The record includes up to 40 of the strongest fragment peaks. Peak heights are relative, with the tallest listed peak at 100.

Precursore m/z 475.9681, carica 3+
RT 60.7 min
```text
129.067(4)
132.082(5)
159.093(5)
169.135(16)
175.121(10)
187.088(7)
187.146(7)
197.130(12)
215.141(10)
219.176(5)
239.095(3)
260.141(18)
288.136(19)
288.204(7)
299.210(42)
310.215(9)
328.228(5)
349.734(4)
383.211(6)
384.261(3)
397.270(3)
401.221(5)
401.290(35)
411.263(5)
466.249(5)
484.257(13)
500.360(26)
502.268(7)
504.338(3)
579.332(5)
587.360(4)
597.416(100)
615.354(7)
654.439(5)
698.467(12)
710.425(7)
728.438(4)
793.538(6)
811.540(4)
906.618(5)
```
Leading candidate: TWLTLLTPVLIR 99%
Elemental formula: C69H116N16O16
Precursor mass error: +4.9 ppm
Cleavages seen: 10 of 11
Protein: Transmembrane protein 62 (TMEM62, Q0P6H9)
Position in protein: 609-620
Taxon: Homo sapiens
Order not shown by the fragments: T1-W2
Interpreted peaks: 597.416 [y5]; 299.210 [y5^2]; 401.290 [y3]; 500.360 [y4]; 288.136 [b2]; 260.141 [a2]; 169.135 [int(PV-CO)]; 484.257 [b4-H2O]; 698.467 [y6]; 197.130 [int(PV)]; 175.121 [y1]; 215.141 [int(LT)]; 310.215 [int(PVL)]; 502.268 [b4]; 187.146 [int(LT-CO)]; 710.425 [b6-H2O]; 615.354 [b5]; 288.204 [y2]; 383.211 [b3-H2O]; 793.538 [y7-H2O]; 401.221 [b3]; 159.093 [imm. W]; 906.618 [y8-H2O]; 328.228 [int(LTL)]; 411.263 [int(LTPV)]; 349.734 [y6^2]; 811.540 [y7]; 587.360 [a5]; 728.438 [b6]; 397.270 [y7-H2O^2]; 384.261 [y3-NH3]; 504.338 [y9-H2O^2]

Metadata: The sample originates from Homo sapiens. Digested with trypsin. Fragmentation technique: HCD.